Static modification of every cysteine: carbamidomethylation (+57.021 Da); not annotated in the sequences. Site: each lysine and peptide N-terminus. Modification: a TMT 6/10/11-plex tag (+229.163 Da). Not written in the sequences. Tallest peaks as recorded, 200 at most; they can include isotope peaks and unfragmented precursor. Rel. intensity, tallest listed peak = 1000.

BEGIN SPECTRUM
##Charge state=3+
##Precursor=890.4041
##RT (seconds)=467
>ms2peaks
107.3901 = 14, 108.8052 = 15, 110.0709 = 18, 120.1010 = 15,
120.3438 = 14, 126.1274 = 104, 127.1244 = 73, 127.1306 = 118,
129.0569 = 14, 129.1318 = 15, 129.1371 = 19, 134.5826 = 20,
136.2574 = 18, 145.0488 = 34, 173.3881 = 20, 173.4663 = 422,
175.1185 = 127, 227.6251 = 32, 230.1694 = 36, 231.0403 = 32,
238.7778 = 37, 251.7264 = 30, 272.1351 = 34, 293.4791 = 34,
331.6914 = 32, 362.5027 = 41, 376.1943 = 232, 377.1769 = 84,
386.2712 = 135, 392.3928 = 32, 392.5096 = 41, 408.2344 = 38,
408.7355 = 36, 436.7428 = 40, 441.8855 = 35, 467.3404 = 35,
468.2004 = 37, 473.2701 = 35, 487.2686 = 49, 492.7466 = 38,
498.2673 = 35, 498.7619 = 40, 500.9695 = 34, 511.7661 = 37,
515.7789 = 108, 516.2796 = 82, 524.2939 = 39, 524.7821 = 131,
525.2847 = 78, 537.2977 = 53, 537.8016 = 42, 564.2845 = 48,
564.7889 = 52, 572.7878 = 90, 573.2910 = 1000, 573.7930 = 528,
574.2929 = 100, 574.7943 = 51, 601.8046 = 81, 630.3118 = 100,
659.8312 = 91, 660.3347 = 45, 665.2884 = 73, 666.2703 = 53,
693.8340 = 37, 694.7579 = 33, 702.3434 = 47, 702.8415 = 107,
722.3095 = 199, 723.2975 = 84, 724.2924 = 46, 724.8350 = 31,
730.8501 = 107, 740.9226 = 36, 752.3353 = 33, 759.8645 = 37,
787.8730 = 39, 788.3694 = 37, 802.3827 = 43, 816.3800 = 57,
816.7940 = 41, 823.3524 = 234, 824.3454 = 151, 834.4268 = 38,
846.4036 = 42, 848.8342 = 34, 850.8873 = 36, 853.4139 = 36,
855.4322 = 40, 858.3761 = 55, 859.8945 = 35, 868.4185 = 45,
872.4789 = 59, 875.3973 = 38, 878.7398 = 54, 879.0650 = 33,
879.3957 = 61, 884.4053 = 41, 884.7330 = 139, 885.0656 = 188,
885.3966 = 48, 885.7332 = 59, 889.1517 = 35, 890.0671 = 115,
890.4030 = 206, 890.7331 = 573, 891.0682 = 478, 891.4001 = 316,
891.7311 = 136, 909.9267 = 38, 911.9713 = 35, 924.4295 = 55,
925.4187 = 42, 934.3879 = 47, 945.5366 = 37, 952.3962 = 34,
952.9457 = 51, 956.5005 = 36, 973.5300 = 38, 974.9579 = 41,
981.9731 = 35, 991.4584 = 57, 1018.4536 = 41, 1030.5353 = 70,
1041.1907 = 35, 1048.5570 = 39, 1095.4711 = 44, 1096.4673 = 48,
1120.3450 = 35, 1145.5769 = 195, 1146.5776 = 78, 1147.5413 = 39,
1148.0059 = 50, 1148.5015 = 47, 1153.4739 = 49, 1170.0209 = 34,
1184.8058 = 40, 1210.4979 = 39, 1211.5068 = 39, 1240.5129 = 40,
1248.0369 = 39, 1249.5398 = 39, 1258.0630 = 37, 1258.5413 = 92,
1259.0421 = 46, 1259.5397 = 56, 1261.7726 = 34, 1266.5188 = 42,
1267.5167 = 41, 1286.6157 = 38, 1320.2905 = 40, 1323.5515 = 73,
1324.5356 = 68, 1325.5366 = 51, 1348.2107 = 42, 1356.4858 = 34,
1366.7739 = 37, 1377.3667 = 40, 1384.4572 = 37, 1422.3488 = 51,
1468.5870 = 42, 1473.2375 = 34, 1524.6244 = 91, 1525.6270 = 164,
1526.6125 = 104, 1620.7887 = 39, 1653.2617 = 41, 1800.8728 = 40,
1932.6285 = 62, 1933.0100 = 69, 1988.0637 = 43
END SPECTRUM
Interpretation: RPSSSAGTGN(+0.98)GGSGGGGGSQTGSSDSNR
Reliability: very strong, 99%
Modifications: deamidation on N10
Monoisotopic mass: 2668.1872 Da
Intensity explained: 57%
Cleavages seen: 19 of 27
Order not fixed by the main ion series: P2-A6, S23-D25, S26-N27
What each peak is: 126.1274 tag reporter; 127.1244 tag reporter; 127.1306 tag reporter; 129.1318 tag reporter; 129.1371 tag reporter; 175.1185 y1; 230.1694 tag ion; 272.1351 y2-17; 376.1943 y3; 386.2712 b1; 408.2344 b6^2+; 408.7355 b6^2+ 13C; 436.7428 b7^2+; 487.2686 b8^2+; 515.7789 b9^2+; 516.2796 b9^2+ 13C; 564.2845 b10-18^2+; 564.7889 b10-18^2+ 13C; 573.2910 b10^2+; 573.7930 b10^2+ 13C; 574.2929 b10^2+ 13C2; 574.7943 b10^2+ 13C3; 601.8046 b11^2+; 630.3118 b12^2+; 665.2884 y6; 693.8340 b14-17^2+; 702.3434 b14^2+; 722.3095 y7; 730.8501 b15^2+; 787.8730 b17^2+; 788.3694 b17^2+ 13C; 816.3800 b18^2+; 823.3524 y8; 848.8342 y20^2+; 850.8873 b19-18^2+; 859.8945 b19^2+; 872.4789 b7; 884.4053 prec-18^3+; 884.7330 prec-17^3+; 885.0656 prec-17^3+ 13C; 885.3966 prec-17^3+ 13C2; 885.7332 prec-17^3+ 13C3; 890.4030 prec^3+; 890.7331 prec^3+ 13C; 891.0682 prec^3+ 13C2; 891.4001 prec^3+ 13C3; 934.3879 y9-17; 945.5366 a8; 956.5005 b8-17; 973.5300 b8; 1030.5353 b9; 1095.4711 y11; 1096.4673 y11 13C; 1145.5769 b10; 1146.5776 b10 13C; 1248.0369 b27^2+; 1266.5188 y14; 1267.5167 y14 13C; 1323.5515 y15; 1524.6244 y18; 1525.6270 y18 13C

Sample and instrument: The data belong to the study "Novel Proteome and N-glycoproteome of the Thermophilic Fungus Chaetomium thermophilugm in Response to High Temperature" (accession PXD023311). Biological source: Thermochaetoides thermophila. Proteins were cut into peptides with trypsin. Spectra from Q Exactive Plus, fragmentation method HCD.